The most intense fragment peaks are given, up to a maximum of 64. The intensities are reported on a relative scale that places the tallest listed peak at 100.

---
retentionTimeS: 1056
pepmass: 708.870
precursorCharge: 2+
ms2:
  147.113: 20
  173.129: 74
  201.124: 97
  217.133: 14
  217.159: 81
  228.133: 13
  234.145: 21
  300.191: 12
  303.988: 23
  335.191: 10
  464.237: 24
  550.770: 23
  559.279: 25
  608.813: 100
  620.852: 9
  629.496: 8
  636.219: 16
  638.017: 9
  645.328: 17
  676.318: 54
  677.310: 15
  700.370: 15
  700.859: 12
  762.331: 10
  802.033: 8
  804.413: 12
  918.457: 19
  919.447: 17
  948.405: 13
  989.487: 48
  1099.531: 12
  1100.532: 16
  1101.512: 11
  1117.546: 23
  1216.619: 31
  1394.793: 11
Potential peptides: {"TVVQANKPDETSK": "99%"}
Modifications: none
Molecular formula: C59H101N17O23
Intensity explained: 69%
Bond coverage: 10 of 12
Protein match: Zinc finger protein 638 (ZNF638, A0AAA9TB71)
Position in protein: 1500-1512
Organism: Bos taurus
Order not fixed by the main ion series: T1-V2, P8-D9
Assignments:
  608.81 y11++
  201.12 b2
  173.13 a2
  676.32 y6
  989.49 y9
  1216.62 y11
  559.28 y10++
  464.24 y4
  1117.55 y10
  550.77 y10-NH3++
  234.15 y2
  147.11 y1
  918.46 y8
  1100.53 y10-NH3
  228.13 int(VQ)
  1099.53 y10-H2O
  804.41 y7
  300.19 b3
  335.19 y3

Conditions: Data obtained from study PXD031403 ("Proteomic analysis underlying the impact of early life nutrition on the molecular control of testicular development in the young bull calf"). The sample material stems from Bos taurus. Peptides were produced with trypsin as the protease. Acquired on Q Exactive with HCD.